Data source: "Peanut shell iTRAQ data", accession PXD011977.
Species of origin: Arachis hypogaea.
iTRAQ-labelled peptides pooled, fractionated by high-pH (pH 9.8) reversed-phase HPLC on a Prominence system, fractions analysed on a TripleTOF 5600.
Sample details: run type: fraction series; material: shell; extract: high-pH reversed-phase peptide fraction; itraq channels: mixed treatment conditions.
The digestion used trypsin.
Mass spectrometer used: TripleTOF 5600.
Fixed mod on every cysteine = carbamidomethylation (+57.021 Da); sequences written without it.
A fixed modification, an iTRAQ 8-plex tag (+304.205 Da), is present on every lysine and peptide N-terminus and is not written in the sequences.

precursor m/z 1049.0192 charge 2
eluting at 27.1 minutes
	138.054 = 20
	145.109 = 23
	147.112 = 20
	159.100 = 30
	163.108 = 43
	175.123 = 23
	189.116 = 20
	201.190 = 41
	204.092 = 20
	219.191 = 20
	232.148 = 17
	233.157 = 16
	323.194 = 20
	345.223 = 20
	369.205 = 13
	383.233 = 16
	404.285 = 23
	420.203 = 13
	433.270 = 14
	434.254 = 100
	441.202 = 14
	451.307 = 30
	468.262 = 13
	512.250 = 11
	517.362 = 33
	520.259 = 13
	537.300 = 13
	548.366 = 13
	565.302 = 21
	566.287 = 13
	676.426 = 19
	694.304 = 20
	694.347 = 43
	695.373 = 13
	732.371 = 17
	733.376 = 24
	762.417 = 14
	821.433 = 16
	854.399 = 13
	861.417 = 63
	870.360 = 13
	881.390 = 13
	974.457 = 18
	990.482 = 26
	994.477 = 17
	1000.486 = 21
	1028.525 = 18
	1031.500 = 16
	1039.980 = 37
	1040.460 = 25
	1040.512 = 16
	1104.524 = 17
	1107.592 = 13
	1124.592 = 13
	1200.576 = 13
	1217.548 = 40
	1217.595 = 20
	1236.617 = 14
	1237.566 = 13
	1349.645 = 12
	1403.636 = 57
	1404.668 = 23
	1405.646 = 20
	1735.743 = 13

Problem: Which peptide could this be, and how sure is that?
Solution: EMEGENLEENSWLGR
Certainty: 0.99

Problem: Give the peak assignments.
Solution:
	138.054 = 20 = ?
	145.109 = 23 = ?
	147.112 = 20 = ?
	159.100 = 30 = ?
	163.108 = 43 = ?
	175.123 = 23 = ?
	189.116 = 20 = ?
	201.190 = 41 = ?
	204.092 = 20 = ?
	219.191 = 20 = ?
	232.148 = 17 = ?
	233.157 = 16 = ?
	323.194 = 20 = ?
	345.223 = 20 = y3+
	369.205 = 13 = ?
	383.233 = 16 = ?
	404.285 = 23 = ?
	420.203 = 13 = ?
	433.270 = 14 = ?
	434.254 = 100 = b1+
	441.202 = 14 = ?
	451.307 = 30 = ?
	468.262 = 13 = ?
	512.250 = 11 = ?
	517.362 = 33 = ?
	520.259 = 13 = ?
	537.300 = 13 = a2+
	548.366 = 13 = ?
	565.302 = 21 = b2+
	566.287 = 13 = ?
	676.426 = 19 = ?
	694.304 = 20 = ?
	694.347 = 43 = b3+
	695.373 = 13 = ?
	732.371 = 17 = y6+
	733.376 = 24 = ?
	762.417 = 14 = ?
	821.433 = 16 = ?
	854.399 = 13 = ?
	861.417 = 63 = y7+
	870.360 = 13 = ?
	881.390 = 13 = ?
	974.457 = 18 = ?
	990.482 = 26 = y8+
	994.477 = 17 = ?
	1000.486 = 21 = ?
	1028.525 = 18 = ?
	1031.500 = 16 = ?
	1039.980 = 37 = precursor-H2O++
	1040.460 = 25 = ?
	1040.512 = 16 = ?
	1104.524 = 17 = ?
	1107.592 = 13 = ?
	1124.592 = 13 = ?
	1200.576 = 13 = y10-NH3+
	1217.548 = 40 = ?
	1217.595 = 20 = y10+
	1236.617 = 14 = ?
	1237.566 = 13 = ?
	1349.645 = 12 = ?
	1403.636 = 57 = y12+
	1404.668 = 23 = ?
	1405.646 = 20 = ?
	1735.743 = 13 = b12-NH3+